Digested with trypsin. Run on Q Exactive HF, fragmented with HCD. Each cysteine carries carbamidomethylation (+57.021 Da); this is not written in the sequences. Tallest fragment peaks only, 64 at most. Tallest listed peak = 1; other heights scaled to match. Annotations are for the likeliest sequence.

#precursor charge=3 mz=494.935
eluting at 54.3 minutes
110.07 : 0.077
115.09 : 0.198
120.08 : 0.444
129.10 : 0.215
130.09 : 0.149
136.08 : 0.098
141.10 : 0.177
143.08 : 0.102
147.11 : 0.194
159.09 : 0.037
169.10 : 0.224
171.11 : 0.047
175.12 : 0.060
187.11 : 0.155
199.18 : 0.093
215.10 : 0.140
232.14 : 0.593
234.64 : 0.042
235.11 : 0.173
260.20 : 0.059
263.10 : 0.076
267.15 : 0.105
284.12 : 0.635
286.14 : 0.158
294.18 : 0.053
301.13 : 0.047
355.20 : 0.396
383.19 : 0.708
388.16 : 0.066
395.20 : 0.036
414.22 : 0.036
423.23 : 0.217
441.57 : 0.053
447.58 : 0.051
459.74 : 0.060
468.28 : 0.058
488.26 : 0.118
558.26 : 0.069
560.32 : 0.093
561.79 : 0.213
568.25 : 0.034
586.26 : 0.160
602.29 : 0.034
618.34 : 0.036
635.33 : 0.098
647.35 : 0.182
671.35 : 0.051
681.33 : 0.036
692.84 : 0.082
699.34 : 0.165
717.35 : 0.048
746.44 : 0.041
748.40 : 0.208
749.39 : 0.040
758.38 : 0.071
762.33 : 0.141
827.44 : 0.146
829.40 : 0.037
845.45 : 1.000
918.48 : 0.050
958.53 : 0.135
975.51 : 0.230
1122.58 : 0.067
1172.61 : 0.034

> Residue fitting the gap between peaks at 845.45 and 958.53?
A difference of 113.08 is observed; it matches leucine or isoleucine (L/I), residue mass 113.08.

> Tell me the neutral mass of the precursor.
It comes to 1481.783 Da, via (m/z − 1.00728) × 3.

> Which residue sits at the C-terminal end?
The residue is lysine (K).

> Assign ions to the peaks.
imm. H 110.07
a2 115.09
y1-H2O 129.10
y1-NH3 130.09
imm. Y 136.08
b2 143.08
y1 147.11
y2 260.20
PAD internal 284.12
ADV internal 286.14
PADV internal 383.19
SHY internal 388.16
y7++ 423.23
y12+++ 447.58
y4 560.32
PTSHY internal 586.26
y5 647.35
PTSHYL internal 699.34
y6 748.40
y7-H2O 827.44
y7 845.45
y8 958.53

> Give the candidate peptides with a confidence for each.
AAPADVIPTSHYLK
Conf.: high, 99%